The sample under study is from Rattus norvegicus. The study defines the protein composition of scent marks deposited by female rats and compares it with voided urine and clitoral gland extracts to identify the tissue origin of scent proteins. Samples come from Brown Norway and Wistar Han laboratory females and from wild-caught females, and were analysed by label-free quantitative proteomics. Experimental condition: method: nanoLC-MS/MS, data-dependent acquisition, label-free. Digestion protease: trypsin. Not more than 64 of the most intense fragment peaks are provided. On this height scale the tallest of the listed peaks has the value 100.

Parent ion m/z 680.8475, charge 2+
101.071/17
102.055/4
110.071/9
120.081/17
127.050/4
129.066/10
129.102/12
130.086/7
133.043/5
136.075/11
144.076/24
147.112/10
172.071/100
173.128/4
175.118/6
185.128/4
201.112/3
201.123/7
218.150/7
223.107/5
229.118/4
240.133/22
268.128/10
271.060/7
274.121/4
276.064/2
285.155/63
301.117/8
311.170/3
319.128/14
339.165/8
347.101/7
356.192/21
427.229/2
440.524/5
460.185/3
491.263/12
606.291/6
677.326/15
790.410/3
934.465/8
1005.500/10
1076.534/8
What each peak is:
172.071 b1
285.155 b2
144.076 a1
356.192 b3
101.071 imm Q
677.326 y6
491.263 y4
129.102 y1-H2O
129.066 int AG
1005.500 y10
268.128 b2-NH3
147.112 y1
934.465 y9
339.165 y6++
1076.534 y11
218.150 y2
201.123 y2-NH3
347.101 int ADC(cam)
130.086 y1-NH3
606.291 y5
133.043 imm C(cam)
274.121 int C(cam)L
185.128 int LA
790.410 y7
460.185 int IADC(cam)
427.229 b4
276.064 int DC(cam)
Matches:
  (carb)-QLAAGSIADC(cam)LAK - 0.90
Mods: carbamylation on the N-terminus and carbamidomethylation on C10
Elemental formula: C56H97N17O20S
Calculated mass: 1359.6817 Da
Mass error: -0.9 ppm
Explained intensity: 75%
Bond coverage: 10 of 12
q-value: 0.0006
From protein: Plasminogen (Plg, Q01177)
Residues: 40-52
Organism: Rattus norvegicus